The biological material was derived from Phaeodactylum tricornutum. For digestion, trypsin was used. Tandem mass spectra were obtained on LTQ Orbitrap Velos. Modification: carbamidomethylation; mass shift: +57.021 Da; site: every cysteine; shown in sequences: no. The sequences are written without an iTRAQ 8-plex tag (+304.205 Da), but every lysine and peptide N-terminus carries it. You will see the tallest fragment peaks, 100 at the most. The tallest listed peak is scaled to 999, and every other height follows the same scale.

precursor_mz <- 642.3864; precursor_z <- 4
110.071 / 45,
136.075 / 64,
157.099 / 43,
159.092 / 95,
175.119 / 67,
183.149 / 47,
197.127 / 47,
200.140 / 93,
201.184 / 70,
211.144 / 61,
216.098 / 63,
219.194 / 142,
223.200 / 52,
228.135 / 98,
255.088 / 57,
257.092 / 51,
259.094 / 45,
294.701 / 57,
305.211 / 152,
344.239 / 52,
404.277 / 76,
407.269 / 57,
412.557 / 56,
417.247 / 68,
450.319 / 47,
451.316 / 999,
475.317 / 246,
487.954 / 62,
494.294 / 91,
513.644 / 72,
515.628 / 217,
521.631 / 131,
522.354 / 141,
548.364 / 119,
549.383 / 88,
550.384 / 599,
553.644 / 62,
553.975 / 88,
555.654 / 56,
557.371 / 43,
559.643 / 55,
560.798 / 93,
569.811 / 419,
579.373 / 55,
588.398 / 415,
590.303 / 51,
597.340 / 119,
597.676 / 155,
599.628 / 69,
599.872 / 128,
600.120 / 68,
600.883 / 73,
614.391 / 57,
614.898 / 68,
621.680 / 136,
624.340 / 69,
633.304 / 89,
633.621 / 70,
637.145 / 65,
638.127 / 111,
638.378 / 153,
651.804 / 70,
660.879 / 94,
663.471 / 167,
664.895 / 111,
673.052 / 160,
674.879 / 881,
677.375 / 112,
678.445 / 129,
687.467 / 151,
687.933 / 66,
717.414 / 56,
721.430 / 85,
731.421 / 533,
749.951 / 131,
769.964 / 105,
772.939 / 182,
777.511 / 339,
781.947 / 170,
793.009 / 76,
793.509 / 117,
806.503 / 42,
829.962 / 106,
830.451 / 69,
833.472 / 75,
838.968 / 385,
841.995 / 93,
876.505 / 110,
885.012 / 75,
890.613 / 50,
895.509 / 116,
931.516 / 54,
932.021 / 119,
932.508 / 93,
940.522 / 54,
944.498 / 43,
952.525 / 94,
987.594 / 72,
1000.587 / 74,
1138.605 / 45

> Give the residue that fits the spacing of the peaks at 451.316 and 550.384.
They sit 99.068 apart, and that matches valine (V) (residue mass 99.068).

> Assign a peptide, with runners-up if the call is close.
  RSAVDFGTPLLTNLNLVK	0.99

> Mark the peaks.
183.149 int. PL-28, 200.140 int. NL-28, 211.144 int. PL, 216.098 int. TN, 228.135 int. NL, 305.211 whole tag, 417.247 b5^2, 451.316 y1, 550.384 y2, 560.798 b8-18^2, 569.811 b8^2, 600.883 y8-18^2, 638.127 precursor-17^4, 638.378 precursor-17^4+i, 663.471 y3, 674.879 b10^2, 731.421 b11^2, 772.939 b12-18^2, 777.511 y4, 781.947 b12^2, 829.962 b13-18^2, 830.451 b13-17^2, 833.472 b5, 838.968 b13^2, 890.613 y5, 895.509 b14^2, 952.525 b15^2, 1138.605 b8

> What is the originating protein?
Carbamoyl phosphate synthase arginine-specific large chain (PHATRDRAFT_24195, B7GEG8), residues 1404 to 1421.

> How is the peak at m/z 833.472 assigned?
m/z 833.472 = b5; the first 5 residues (RSAVD), charge 1+.

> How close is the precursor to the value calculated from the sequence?
Calculated m/z 642.3849 implies an error of +2.4 ppm.